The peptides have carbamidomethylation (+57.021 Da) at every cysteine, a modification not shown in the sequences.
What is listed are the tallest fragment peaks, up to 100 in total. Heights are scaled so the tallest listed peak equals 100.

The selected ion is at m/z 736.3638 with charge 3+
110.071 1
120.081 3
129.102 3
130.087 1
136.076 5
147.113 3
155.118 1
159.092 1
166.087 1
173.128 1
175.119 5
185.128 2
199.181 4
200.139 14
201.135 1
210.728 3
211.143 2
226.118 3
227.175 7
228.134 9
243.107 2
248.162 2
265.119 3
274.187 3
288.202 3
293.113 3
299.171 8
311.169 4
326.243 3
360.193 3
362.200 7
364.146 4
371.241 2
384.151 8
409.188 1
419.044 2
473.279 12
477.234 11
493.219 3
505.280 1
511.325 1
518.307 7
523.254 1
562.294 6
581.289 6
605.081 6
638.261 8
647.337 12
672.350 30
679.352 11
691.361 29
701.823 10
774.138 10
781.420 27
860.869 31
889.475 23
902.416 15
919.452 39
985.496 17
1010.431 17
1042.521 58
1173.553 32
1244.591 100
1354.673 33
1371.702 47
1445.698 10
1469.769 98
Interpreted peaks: 147.113 y(1) +K, 248.162 y(2) +T, 362.200 y(3) +N, 477.234 y(4) +D, 691.361 y(6) +TL, 919.452 y(8) +NN, 227.175 b(2) +IL, 326.243 b(3) +V, 473.279 b(4) +M(ox), 129.102 y(1)-18, 130.087 y(1)-17, 902.416 y(8)-17, 199.181 a(2), 120.081 Imm-F
Matches:
1) ILVM(ox)PSNQQNFNNTLDNTK (near certain)
Modifications: oxidation on M4
Elemental formula: C93H151N27O33S
Share of listed intensity explained: 17%
Backbone bonds with an ion: 9 of 18
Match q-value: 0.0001
Precursor neutral mass: 2206.070 Da

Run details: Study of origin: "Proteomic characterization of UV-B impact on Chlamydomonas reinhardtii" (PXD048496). Species: Chlamydomonas reinhardtii. Sample details: material: cells, membrane-enriched pellet; treatment: control (UV-B blocked); time: 16 h; medium: High Salt Medium. Cleavage enzyme: trypsin. Acquisition instrument: Q Exactive HF.